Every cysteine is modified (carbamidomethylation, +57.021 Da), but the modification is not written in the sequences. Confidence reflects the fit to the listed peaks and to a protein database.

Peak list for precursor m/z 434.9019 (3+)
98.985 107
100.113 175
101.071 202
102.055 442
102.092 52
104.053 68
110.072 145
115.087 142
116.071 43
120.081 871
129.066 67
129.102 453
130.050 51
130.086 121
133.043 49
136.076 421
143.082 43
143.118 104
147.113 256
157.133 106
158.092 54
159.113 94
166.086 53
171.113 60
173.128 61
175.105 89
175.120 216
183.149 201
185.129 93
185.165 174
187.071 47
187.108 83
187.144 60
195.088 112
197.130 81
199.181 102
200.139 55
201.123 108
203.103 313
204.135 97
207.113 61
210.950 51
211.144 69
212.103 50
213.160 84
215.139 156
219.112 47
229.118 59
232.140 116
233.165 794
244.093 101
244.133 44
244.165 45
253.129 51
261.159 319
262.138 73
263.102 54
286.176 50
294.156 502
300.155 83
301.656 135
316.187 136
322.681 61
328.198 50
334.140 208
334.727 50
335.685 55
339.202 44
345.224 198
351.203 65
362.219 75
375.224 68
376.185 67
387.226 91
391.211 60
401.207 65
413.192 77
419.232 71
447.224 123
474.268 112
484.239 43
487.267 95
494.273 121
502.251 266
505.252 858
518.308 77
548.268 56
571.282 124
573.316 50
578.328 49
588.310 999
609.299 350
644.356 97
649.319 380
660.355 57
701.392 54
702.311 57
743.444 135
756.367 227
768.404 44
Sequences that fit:
#1 GHVPNPLNEIGR (prob. 0.99)
Mods: none | Formula: C56H91N19O17 | Calculated mass: 1301.6840 Da | Mass error: -0.1 ppm | Intensity explained: 30% | Backbone bonds with an ion: 10 of 11 | Protein's organism: Giardia intestinalis | Precursor neutral mass: 1301.684 Da
Ions assigned: E immonium = 102.055; H immonium = 110.072; y1-NH3 = 158.092; y1 = 175.120; b2 = 195.088; y2 = 232.140; b5++ = 253.129; b3 = 294.156; int. EIG = 300.155; b6++ = 301.656; y3-NH3 = 328.198; y3 = 345.224; y6++ = 351.203; b4 = 391.211; y4 = 474.268; b5 = 505.252; y5-NH3 = 571.282; y5 = 588.310; y6 = 701.392

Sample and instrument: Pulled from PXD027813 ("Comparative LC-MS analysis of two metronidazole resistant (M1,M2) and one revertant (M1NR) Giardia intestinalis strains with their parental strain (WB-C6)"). The sample derives from Giardia lamblia ATCC 50803. Trophozoites grown to 80% confluence in TYI-S-33, PBS-washed pellets lysed in octyl glucopyranoside/6 M urea, reduced, alkylated, on-filter trypsin digest; label-free 150 min C18 reversed-phase gradient on Q Exactive Plus Orbitrap. Sample details: material: trophozoite cells; medium: TYI-S-33; strain: WB-C6; genotype: parental, metronidazole sensitive. Enzyme used for proteolysis: trypsin. Tandem mass spectra were obtained on Q Exactive Plus by means of HCD fragmentation.